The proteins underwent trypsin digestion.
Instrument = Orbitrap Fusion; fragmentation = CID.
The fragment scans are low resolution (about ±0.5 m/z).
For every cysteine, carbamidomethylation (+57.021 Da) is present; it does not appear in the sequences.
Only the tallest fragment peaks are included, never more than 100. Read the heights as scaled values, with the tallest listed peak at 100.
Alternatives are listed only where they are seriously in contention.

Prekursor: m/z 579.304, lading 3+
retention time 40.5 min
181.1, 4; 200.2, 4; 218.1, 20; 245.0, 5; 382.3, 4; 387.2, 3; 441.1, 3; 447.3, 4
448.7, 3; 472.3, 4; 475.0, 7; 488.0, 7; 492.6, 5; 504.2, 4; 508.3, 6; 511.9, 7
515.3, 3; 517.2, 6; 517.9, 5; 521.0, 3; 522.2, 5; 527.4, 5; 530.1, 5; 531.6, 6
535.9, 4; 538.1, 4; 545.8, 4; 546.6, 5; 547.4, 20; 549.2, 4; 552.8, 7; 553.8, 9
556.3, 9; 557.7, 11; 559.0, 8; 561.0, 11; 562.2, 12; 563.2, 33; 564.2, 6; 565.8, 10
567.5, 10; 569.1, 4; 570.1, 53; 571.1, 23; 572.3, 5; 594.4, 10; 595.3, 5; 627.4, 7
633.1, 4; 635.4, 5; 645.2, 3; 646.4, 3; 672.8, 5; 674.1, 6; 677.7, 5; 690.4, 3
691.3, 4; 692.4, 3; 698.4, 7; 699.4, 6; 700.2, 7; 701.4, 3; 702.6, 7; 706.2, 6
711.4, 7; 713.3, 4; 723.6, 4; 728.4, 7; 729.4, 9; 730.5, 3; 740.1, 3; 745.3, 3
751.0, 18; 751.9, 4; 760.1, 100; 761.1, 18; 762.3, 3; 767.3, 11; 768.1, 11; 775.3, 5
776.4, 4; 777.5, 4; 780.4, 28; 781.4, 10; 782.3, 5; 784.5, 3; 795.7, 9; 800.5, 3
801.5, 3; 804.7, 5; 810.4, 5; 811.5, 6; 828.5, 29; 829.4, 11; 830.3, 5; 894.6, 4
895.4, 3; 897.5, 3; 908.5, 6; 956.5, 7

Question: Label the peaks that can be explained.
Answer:
m/z 218.1: y(2)
m/z 447.3: y(4)
m/z 472.3: b(4)
m/z 563.2: b(10)-18(2+) or b(10)-17(2+)
m/z 594.4: y(5)
m/z 595.3: y(5) 13C
m/z 729.4: b(7)
m/z 730.5: b(7) 13C
m/z 751.0: b(13)-18(2+)
m/z 760.1: b(13)(2+)
m/z 780.4: y(6)
m/z 781.4: y(6) 13C
m/z 795.7: b(14)(2+)
m/z 828.5: b(8)
m/z 829.4: b(8) 13C
m/z 908.5: y(7)
m/z 956.5: b(9)

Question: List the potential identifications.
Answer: ADREVGTVKWFNDAK (confidence 0.99)

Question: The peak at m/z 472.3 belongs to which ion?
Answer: Identity of m/z 472.3: b(4) - the first 4 residues (ADRE), charge 1+.

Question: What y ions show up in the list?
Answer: y2, y4, y5, y6 and y7.